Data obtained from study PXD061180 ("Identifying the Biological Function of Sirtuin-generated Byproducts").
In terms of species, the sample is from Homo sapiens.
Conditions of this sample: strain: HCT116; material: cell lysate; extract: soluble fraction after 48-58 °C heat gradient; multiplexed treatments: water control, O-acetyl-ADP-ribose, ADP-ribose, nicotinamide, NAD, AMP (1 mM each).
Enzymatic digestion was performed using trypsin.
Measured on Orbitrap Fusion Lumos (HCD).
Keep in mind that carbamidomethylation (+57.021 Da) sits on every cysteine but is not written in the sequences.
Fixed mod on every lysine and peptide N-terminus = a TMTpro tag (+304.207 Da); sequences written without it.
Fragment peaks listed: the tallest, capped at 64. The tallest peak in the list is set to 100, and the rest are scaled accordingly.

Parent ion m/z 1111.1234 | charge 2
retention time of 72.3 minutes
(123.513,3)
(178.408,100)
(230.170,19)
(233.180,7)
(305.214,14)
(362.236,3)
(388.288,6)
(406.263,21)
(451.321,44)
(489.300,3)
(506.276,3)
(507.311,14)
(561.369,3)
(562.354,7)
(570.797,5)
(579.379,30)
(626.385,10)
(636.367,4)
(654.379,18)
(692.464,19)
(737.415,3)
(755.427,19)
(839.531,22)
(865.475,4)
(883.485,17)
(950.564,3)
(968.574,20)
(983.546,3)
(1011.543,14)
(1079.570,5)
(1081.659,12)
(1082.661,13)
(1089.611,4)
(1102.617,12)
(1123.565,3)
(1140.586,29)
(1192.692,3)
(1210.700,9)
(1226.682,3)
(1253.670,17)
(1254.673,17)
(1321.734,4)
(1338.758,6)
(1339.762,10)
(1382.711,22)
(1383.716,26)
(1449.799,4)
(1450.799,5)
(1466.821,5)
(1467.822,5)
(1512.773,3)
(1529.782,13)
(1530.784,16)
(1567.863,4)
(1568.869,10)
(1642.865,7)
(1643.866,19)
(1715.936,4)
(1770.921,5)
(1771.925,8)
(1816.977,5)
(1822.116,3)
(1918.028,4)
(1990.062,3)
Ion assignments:
* 451.321 = y1
* 579.379 = y2
* 692.464 = y3
* 839.531 = y4
* 968.574 = y5
* 1081.659 = y6
* 1210.700 = y7
* 1338.758 = y8
* 1466.821 = y9
* 1567.863 = y10
* 406.263 = b1
* 507.311 = b2
* 654.379 = b3
* 755.427 = b4
* 883.485 = b5
* 1011.543 = b6
* 1140.586 = b7
* 1253.670 = b8
* 1382.711 = b9
* 1529.782 = b10
* 1642.865 = b11
* 1770.921 = b12
* 561.369 = y2-H2O
* 562.354 = y2-NH3
* 950.564 = y5-H2O
* 1192.692 = y7-H2O
* 1321.734 = y8-NH3
* 1449.799 = y9-NH3
* 489.300 = b2-H2O
* 636.367 = b3-H2O
* 737.415 = b4-H2O
* 865.475 = b5-H2O
* 1123.565 = b7-NH3
* 626.385 = a3
* 983.546 = a6
* 1102.617 = precursor-NH3++
* 305.214 = whole tag
* 1082.661 = y6 isotope
* 1254.673 = b8 isotope
* 1339.762 = y8 isotope
* 1383.716 = b9 isotope
* 1450.799 = y9-NH3 isotope
* 1467.822 = y9 isotope
* 1530.784 = b10 isotope
* 1771.925 = b12 isotope
Possible identities:
  TTFTQQEIEFLQK (99%)
Calculated mass: 2220.2287 Da | Matched intensity: 72% | Protein match: Arf-GAP domain and FG repeat-containing protein 1 (AGFG1, P52594) | Location: 71-83 | Protein's organism: Homo sapiens | Measured neutral mass: 2220.232 Da